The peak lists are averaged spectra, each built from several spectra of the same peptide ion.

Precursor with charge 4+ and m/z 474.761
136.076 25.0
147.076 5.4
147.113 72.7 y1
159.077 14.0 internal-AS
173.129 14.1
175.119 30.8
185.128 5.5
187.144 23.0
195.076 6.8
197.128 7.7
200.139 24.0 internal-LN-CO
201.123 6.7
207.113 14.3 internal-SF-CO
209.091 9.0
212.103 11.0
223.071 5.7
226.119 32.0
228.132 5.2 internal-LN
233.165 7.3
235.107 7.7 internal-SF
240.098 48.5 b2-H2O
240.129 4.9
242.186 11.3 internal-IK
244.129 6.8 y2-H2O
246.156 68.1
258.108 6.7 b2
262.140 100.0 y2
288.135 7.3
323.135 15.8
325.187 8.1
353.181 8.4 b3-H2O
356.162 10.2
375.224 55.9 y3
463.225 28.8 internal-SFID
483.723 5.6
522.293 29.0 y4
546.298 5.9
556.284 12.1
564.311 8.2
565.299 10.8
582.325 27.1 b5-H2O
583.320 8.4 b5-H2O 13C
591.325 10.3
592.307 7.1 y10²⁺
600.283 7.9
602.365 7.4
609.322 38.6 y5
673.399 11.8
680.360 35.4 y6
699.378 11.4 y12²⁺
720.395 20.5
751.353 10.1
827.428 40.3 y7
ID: EQIKTLNNKFASFIDK
Confidence: 0.99
Formula: C86H138N22O26
Calculated mass: 1895.0153 Da
Share of listed intensity explained: 59%
Cleavages seen: 10 of 15

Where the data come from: This one is from Homo sapiens. Peptide fragmentation: HCD.